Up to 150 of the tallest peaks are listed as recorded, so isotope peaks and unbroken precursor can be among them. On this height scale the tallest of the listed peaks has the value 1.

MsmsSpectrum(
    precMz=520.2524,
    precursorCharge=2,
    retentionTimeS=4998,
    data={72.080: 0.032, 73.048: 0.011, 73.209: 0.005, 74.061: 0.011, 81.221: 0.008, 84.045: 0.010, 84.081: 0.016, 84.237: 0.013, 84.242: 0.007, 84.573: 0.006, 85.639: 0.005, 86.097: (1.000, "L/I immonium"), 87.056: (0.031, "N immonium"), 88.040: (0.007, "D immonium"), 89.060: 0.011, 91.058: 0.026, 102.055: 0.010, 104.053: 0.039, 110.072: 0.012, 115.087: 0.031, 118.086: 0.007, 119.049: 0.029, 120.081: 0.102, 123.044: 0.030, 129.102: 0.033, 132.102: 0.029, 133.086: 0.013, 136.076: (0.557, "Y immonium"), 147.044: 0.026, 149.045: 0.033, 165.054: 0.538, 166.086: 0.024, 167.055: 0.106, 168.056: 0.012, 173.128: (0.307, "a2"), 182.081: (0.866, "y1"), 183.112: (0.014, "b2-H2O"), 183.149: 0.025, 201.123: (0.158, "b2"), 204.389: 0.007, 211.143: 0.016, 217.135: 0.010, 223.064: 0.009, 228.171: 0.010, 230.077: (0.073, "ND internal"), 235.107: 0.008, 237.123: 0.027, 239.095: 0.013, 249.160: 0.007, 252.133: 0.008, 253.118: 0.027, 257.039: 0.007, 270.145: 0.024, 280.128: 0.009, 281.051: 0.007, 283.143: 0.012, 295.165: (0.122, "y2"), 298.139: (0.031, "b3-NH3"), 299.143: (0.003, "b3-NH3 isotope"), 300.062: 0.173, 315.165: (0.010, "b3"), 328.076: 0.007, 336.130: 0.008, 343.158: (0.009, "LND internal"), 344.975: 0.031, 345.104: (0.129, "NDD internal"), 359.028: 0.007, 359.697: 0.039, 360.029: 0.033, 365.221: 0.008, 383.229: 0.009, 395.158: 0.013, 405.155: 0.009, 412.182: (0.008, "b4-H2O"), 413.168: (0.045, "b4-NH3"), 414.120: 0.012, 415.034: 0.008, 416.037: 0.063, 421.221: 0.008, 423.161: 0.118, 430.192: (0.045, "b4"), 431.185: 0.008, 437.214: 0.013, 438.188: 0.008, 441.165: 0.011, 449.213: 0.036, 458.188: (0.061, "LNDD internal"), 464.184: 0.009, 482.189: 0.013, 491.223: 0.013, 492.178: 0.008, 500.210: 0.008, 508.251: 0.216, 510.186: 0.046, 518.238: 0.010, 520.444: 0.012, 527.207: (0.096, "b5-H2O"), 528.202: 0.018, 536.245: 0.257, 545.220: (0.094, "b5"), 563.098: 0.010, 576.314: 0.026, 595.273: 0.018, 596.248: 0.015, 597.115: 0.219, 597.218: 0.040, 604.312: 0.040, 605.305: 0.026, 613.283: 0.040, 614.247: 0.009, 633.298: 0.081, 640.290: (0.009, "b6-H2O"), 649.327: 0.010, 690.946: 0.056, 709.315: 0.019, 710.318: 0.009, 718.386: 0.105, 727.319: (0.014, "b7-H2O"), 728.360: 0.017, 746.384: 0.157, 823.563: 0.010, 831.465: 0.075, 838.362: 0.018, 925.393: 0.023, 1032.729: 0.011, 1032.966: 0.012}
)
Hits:
  SLNDDISLY - 0.99
Mods: none; Theoretical neutral mass: 1038.4870 Da; Precursor error: +3.2 ppm; Explained intensity: 50%; Protein: V-type proton ATPase 16 kDa proteolipid subunit c (ATP6V0C, P27449); Location: 79-87; Species: Homo sapiens; Stretches of unproven order: S1-L2, I6-S7

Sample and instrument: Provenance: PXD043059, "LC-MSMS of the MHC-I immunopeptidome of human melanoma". Taxonomy: Homo sapiens. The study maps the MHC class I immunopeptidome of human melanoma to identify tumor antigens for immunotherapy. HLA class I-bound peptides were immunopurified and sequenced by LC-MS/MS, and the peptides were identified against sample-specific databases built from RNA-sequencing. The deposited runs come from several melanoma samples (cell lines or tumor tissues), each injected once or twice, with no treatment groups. The sample: extract: MHC class I immunoprecipitated peptides. Enzyme: none (no digestion step). Acquired on orbitrap.